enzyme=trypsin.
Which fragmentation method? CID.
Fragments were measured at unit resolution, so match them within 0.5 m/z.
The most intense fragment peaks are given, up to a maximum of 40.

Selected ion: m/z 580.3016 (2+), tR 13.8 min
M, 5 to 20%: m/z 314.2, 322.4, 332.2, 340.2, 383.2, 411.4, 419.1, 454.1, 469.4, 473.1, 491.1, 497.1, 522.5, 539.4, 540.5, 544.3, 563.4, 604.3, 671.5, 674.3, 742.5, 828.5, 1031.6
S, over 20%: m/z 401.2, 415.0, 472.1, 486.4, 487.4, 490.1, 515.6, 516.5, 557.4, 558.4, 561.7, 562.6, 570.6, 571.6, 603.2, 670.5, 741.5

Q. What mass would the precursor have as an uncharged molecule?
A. Taking the proton mass 1.00728 off the m/z and then multiplying by 2 gives 1158.589 Da.

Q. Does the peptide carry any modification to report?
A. Yes, acetylation on the N-terminus.

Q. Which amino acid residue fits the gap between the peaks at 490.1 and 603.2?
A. The interval measures 113.1 and matches leucine or isoleucine (L/I), residue mass 113.1.

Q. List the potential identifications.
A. [Acetyl]-SSDSALAPNKK
Conf.: 0.99
Other candidates: n/a

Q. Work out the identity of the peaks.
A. 486.4 y4; 557.4 y5; 670.5 y6; 741.5 y7; 828.5 y8; 415.0 y8²⁺; 332.2 b3; 419.1 b4; 490.1 b5; 603.2 b6; 674.3 b7; 469.4 y4-NH3; 539.4 y5-H2O; 314.2 b3-H2O; 401.2 b4-H2O; 472.1 y9²⁺ or b5-H2O; 571.6 parent-H2O²⁺; 487.4 y4+i; 491.1 b5+i; 558.4 y5+i; 604.3 b6+i; 671.5 y6+i; 742.5 y7+i